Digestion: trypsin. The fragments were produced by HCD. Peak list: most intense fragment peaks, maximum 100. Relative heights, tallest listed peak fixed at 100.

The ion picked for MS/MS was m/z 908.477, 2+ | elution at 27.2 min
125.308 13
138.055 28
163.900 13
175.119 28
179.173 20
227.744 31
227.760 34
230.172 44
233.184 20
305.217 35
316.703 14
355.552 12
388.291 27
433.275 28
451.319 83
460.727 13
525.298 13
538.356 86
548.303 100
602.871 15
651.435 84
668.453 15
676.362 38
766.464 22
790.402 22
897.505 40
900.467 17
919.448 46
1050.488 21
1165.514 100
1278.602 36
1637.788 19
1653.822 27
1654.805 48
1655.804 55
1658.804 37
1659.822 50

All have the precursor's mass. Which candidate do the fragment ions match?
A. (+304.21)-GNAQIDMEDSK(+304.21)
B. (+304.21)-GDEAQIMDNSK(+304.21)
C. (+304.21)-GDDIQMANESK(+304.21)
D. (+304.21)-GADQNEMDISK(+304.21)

Answer: D
Ion matches (b and y): 3 for A, 3 for B, 3 for C and 13 for D.

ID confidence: secure
Annotated peaks: 548.303 b3, 1165.514 b8, 538.356 y2, 651.435 y3, 451.319 y1, 919.448 b6, 897.505 y5, 676.362 b4, 1278.602 b9, 305.217 tag ion, 433.275 b2, 766.464 y4, 790.402 b5, 1050.488 b7